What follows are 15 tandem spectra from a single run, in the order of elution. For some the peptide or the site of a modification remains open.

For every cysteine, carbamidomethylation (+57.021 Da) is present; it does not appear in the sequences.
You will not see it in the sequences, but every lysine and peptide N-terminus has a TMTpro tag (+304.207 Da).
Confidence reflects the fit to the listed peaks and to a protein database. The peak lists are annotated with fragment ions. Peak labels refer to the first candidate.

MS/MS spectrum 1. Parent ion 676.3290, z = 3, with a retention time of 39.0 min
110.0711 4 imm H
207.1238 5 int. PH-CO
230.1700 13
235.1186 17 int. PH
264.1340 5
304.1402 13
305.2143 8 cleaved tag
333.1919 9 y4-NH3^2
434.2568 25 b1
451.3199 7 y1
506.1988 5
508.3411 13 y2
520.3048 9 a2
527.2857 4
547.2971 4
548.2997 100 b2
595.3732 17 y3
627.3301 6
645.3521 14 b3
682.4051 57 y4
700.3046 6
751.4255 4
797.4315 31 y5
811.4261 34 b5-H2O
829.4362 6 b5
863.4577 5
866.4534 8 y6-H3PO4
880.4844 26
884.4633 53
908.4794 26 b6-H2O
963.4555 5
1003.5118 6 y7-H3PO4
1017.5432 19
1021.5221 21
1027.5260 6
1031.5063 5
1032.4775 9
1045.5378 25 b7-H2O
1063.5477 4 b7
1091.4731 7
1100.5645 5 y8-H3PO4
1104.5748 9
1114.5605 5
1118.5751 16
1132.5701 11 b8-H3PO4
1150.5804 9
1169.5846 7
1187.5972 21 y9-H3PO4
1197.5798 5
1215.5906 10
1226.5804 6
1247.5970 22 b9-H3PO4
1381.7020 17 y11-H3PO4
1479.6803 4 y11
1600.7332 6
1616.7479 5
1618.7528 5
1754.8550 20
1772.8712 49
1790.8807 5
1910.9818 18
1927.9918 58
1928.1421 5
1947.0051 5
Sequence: ENPPSPHS[Phospho]N[Deamidated]SSGK, 90%
Intensity explained: 52% | Observed mass: 2025.965 Da

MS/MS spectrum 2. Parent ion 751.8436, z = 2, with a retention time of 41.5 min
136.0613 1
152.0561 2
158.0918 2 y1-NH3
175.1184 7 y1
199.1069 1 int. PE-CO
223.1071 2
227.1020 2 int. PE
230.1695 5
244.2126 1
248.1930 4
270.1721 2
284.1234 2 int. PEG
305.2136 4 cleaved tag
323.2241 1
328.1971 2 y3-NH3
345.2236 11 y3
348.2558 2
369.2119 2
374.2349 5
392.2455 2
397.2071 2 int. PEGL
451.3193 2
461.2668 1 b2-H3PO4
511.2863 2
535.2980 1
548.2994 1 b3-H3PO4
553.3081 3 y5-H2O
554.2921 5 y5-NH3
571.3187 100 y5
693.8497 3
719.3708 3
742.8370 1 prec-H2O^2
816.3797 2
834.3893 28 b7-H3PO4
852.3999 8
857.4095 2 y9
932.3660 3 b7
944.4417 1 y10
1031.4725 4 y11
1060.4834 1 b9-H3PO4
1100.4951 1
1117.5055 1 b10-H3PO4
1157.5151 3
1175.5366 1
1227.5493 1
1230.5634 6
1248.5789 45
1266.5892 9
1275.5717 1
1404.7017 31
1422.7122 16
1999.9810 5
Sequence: S[Phospho]SSGGGDPEGLR, 85%; SS[Phospho]SGGGDPEGLR, 15%
Intensity explained: 52% | Observed mass: 1501.673 Da | Peptide ends: one end was not made by the enzyme

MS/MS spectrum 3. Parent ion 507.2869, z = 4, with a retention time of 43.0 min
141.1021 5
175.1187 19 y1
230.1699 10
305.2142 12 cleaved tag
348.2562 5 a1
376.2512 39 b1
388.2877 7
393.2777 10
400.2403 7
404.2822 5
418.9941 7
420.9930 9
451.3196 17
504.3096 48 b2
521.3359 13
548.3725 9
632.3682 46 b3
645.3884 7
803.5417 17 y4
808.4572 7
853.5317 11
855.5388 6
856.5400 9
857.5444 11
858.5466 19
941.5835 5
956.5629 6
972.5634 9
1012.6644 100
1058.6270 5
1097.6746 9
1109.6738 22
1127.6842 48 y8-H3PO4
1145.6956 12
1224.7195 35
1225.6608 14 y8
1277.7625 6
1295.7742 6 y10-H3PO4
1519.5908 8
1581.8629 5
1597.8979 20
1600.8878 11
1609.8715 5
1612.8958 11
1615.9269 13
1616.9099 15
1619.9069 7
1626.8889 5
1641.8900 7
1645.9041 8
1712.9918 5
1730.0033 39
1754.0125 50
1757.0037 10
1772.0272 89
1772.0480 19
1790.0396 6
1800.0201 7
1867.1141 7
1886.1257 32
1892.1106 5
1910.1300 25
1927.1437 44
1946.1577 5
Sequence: AQQPAPASS[Phospho]PVKR with an M+1 precursor, 40%; AQQPAPAS[Phospho]SPVKR with an M+1 precursor, 10%; something else, 50%
Observed mass: 2025.118 Da (M+1 peak)

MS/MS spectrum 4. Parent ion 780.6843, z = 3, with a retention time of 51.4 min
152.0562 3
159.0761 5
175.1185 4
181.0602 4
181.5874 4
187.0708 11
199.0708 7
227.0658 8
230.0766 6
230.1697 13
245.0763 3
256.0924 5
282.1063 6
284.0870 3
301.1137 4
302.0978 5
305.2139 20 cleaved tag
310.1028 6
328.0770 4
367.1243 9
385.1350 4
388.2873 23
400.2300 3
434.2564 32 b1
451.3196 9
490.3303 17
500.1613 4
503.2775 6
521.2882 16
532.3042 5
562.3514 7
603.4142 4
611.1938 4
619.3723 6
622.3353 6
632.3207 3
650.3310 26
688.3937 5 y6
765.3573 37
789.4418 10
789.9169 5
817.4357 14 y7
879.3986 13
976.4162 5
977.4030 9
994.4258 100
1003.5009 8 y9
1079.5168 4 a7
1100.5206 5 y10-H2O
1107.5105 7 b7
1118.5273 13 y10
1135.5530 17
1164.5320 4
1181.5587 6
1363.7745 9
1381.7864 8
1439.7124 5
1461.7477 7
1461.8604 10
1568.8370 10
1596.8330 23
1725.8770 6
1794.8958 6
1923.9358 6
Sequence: EEENVDSDDEGELQDLLS, 40%; ESEEEQVWHESTEEMR with an M+1 precursor, 10%; something else, 50%
Observed mass: 2339.031 Da

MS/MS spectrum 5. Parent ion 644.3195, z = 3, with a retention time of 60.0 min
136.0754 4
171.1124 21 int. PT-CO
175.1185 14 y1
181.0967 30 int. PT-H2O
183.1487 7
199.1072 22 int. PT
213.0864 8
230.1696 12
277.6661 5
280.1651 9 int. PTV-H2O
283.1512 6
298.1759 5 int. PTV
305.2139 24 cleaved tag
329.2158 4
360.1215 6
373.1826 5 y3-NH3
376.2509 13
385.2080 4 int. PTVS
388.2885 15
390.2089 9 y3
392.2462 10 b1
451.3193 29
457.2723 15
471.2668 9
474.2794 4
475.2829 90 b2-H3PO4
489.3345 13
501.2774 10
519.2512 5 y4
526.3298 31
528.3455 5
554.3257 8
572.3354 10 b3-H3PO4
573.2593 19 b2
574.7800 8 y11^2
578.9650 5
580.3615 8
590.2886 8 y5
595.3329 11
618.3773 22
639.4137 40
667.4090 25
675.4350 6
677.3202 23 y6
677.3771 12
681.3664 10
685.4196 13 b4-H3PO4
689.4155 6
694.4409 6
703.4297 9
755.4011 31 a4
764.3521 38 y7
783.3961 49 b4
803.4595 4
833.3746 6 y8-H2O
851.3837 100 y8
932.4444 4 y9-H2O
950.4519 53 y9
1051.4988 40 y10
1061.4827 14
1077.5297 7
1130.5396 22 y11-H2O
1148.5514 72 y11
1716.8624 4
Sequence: ST[Phospho]PLPTVSSSAENTR, 98%
Intensity explained: 65% | Observed mass: 1929.937 Da | Peptide ends: one end was not made by the enzyme

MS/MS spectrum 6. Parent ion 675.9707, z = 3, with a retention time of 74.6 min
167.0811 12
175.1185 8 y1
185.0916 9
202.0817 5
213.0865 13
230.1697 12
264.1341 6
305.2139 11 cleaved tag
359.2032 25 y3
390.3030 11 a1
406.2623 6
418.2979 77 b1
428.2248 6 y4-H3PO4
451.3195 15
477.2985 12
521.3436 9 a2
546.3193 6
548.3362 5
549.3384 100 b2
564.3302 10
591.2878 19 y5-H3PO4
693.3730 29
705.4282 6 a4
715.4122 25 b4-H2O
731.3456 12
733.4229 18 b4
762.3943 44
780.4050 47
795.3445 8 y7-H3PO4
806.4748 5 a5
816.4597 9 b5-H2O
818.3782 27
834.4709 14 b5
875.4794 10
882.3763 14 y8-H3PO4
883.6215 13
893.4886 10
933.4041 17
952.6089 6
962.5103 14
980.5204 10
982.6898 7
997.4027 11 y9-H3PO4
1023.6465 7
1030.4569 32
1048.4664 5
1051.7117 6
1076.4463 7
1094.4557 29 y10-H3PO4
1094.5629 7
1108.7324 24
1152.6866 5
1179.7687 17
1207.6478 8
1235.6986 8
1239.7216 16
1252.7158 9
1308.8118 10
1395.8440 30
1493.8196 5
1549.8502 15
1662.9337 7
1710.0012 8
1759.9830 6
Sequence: LMPSTPDSGM[Oxidation]YS[Phospho]PSR, 98%
Intensity explained: 41% | Observed mass: 2024.890 Da | Peptide ends: one end was not made by the enzyme

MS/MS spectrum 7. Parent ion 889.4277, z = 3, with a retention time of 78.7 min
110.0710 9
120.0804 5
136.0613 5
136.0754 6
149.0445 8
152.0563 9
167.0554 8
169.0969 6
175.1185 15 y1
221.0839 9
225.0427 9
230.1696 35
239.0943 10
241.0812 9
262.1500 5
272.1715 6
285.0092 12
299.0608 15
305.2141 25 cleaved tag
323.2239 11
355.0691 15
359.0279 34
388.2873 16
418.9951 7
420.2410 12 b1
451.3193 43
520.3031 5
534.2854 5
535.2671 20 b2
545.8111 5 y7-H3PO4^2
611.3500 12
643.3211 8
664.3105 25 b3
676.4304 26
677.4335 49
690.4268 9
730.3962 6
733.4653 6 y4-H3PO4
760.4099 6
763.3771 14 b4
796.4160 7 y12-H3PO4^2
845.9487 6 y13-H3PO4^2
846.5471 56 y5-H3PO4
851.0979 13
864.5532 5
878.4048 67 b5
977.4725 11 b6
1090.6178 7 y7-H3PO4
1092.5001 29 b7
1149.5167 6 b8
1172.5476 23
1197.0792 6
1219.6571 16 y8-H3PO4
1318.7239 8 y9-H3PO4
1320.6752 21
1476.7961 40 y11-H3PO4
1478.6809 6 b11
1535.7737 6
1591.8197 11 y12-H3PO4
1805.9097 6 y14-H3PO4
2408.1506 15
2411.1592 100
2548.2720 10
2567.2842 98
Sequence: DDEVDVDGTVEEDLGKS[Phospho]R, 99%
Intensity explained: 36% | Observed mass: 2665.261 Da | Peptide ends: one end was not made by the enzyme

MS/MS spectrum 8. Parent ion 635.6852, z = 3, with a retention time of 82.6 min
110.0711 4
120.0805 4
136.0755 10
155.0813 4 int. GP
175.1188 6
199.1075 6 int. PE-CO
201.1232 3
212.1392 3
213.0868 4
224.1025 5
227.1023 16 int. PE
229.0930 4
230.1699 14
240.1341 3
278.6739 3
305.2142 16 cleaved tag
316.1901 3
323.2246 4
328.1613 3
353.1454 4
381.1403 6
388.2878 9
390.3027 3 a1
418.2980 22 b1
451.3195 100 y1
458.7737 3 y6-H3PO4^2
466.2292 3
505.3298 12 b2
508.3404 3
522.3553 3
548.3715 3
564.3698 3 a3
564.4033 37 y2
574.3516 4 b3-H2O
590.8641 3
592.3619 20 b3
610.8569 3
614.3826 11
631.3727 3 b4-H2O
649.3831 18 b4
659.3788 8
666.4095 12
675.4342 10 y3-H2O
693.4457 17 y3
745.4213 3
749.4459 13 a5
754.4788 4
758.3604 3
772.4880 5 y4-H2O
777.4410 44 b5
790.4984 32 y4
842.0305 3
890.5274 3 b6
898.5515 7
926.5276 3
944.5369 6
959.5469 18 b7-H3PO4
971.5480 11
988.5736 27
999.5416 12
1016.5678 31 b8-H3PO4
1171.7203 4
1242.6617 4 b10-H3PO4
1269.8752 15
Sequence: LSSGQIS[Phospho]GPEIK with an M+1 precursor, 99%
Intensity explained: 65% | Observed mass: 1904.034 Da (M+1 peak)

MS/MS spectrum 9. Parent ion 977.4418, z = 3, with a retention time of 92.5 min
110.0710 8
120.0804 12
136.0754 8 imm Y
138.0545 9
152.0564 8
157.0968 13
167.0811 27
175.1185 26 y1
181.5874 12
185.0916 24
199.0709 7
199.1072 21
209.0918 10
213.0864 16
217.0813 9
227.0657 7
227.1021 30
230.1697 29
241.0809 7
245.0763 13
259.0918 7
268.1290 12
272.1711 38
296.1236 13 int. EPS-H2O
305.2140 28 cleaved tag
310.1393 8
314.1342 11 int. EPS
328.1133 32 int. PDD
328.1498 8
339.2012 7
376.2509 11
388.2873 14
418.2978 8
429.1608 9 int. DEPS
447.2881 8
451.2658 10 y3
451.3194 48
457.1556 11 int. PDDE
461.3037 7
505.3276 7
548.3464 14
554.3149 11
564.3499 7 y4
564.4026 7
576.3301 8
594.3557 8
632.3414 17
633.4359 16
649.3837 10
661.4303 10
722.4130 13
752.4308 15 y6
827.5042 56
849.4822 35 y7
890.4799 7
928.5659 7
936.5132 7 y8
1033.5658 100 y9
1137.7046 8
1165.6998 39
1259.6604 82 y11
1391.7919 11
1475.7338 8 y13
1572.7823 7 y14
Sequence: ETEGT[Phospho]PDDEPSEPEPSPSTLIYR, 65%; ET[Phospho]EGTPDDEPSEPEPSPSTLIYR, 25%
Observed mass: 2929.304 Da

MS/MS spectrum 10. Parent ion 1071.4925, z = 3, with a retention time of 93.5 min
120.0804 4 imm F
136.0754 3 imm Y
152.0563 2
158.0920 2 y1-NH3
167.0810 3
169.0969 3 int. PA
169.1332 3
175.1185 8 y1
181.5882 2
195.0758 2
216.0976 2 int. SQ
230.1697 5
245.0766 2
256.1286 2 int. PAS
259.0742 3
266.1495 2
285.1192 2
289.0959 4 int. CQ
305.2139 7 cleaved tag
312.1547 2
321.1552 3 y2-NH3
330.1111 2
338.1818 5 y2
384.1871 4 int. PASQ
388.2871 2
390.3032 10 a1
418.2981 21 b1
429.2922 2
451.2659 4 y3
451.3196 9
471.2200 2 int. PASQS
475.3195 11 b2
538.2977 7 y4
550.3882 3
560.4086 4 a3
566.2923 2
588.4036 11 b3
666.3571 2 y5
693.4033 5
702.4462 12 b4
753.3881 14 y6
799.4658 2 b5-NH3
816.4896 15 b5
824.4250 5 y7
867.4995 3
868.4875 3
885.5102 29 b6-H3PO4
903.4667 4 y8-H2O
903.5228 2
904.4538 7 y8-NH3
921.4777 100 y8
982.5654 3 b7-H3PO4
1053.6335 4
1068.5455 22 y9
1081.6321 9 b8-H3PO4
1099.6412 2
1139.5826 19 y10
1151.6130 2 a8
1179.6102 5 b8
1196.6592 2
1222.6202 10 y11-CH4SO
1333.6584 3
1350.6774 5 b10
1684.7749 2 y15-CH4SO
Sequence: IGLNNS[Phospho]PVNGNSSCQM[Oxidation]AFPASQSLYR, 75%; IGLNNSPVNGNSS[Phospho]CQM[Oxidation]AFPASQSLYR, 5%; IGLNNSPVNGNS[Phospho]SCQM[Oxidation]AFPASQSLYR, 5%
Observed mass: 3211.456 Da

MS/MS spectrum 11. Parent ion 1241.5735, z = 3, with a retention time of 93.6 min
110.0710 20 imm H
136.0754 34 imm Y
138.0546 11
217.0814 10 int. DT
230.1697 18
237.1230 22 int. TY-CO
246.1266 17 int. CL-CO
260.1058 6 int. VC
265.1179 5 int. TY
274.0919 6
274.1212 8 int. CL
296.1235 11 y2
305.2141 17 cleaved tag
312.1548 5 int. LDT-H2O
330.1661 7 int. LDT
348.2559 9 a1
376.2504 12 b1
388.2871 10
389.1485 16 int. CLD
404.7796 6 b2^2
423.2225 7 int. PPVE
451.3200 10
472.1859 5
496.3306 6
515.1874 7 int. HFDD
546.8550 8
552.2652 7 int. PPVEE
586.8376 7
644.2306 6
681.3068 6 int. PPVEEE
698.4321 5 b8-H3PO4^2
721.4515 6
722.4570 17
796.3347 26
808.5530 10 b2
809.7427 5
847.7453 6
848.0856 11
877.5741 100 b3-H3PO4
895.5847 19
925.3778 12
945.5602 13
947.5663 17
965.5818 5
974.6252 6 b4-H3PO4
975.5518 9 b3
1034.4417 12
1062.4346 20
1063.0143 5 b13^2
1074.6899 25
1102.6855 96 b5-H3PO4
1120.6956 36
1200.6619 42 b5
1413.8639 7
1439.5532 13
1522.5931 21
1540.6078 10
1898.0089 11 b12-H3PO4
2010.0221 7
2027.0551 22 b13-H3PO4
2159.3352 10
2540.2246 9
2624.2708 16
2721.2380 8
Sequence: AKS[Phospho]PQPPVEEEDEHFDDTVVCLDTYN, 90%
Intensity explained: 56% | Observed mass: 3721.699 Da | Peptide ends: one end was not made by the enzyme

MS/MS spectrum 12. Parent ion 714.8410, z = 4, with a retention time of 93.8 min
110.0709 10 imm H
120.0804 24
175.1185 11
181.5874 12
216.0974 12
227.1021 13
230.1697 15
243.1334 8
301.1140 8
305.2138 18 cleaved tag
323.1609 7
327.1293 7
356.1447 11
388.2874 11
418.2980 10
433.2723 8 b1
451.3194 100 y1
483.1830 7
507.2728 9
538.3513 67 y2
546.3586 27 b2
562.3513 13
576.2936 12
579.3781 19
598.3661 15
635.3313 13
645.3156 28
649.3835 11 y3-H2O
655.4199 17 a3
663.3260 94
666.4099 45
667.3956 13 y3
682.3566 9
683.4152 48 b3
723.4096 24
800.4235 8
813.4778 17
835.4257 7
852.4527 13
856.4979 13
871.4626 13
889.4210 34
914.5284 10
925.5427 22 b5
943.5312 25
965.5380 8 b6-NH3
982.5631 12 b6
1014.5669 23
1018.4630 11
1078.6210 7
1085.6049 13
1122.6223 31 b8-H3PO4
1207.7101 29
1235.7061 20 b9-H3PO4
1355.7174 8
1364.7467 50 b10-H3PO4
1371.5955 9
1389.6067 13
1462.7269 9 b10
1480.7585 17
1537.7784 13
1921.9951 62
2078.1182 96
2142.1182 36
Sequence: QLHIEGAS[Phospho]LELS[Phospho]DDDTESK with an M+1 precursor, 75%; QLHIEGAS[Phospho]LELSDDDT[Phospho]ESK with an M+1 precursor, 15%
Observed mass: 2855.335 Da (M+1 peak)

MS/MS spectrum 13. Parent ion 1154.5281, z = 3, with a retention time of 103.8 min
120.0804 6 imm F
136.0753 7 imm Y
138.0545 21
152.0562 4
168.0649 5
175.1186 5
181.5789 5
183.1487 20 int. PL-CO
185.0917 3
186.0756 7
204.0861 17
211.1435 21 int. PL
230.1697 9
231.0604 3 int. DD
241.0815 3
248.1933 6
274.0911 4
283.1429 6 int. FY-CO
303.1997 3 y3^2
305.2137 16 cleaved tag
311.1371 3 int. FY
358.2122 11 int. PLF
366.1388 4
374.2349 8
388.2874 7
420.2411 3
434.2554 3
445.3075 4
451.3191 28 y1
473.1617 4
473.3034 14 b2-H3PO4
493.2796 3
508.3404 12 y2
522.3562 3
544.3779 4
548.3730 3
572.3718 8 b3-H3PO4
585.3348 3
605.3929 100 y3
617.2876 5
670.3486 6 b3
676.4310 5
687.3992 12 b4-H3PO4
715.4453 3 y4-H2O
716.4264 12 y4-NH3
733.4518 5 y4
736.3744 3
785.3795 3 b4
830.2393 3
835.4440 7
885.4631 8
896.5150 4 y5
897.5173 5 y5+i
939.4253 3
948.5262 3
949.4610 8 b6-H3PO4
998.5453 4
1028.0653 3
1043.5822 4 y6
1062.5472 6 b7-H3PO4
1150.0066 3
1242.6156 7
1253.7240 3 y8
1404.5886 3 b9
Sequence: S[Phospho]VVDM[Oxidation]DLEDTDDGDDNAPLFYQPGK with an M+1 precursor, 98%
Intensity explained: 63% | Observed mass: 3460.562 Da (M+1 peak)

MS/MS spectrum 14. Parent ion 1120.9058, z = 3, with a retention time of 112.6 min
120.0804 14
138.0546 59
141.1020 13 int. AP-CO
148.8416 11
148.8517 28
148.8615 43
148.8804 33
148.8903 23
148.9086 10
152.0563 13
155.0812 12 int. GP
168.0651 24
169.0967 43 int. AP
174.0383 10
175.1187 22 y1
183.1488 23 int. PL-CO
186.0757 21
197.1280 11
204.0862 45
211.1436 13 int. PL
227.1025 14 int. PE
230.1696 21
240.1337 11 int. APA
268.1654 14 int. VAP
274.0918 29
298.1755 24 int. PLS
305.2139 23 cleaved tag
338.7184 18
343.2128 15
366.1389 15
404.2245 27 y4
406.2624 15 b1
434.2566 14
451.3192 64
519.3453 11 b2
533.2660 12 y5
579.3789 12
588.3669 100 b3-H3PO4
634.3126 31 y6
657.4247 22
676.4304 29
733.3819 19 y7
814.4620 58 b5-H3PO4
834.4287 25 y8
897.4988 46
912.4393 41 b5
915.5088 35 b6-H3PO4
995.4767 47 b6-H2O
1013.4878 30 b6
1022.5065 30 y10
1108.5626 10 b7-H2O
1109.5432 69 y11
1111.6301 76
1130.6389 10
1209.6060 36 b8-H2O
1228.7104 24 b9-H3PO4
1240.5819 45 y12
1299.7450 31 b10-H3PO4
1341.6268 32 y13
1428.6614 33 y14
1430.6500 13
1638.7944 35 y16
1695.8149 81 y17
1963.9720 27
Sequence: TLS[Phospho]PETITVAPAVGPLSTMSSTTVTEAGTR with an M+1 precursor, 99%
Intensity explained: 59% | Observed mass: 3359.696 Da (M+1 peak)

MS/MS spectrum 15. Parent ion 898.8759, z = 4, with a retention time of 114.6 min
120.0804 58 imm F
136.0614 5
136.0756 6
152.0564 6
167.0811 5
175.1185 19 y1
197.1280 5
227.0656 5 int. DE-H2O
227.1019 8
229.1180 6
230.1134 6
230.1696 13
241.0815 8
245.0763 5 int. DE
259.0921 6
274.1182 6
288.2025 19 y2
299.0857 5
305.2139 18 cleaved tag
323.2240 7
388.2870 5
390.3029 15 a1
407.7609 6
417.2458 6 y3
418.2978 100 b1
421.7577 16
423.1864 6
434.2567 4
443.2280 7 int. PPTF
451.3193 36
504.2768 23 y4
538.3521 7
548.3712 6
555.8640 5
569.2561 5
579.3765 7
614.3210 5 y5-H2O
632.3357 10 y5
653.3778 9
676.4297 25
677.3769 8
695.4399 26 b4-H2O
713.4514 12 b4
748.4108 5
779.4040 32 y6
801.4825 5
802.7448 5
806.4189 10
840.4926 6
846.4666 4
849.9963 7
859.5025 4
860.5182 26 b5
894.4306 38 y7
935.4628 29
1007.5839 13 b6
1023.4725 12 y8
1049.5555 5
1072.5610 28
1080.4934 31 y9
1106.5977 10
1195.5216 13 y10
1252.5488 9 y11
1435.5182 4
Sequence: LPPTFFCGVCS[Phospho]DTDEDNGN[Deamidated]GEDFQSELR with an M+1 precursor, 90%
Intensity explained: 58% | Observed mass: 3591.474 Da (M+1 peak)

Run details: Material from Mus musculus was analysed. Sample conditions: material: chondrocytes; extract: phosphopeptide enriched (Fe-NTA); fraction: 12. Proteolytic enzyme: trypsin. Analysis was carried out on Orbitrap Fusion Lumos.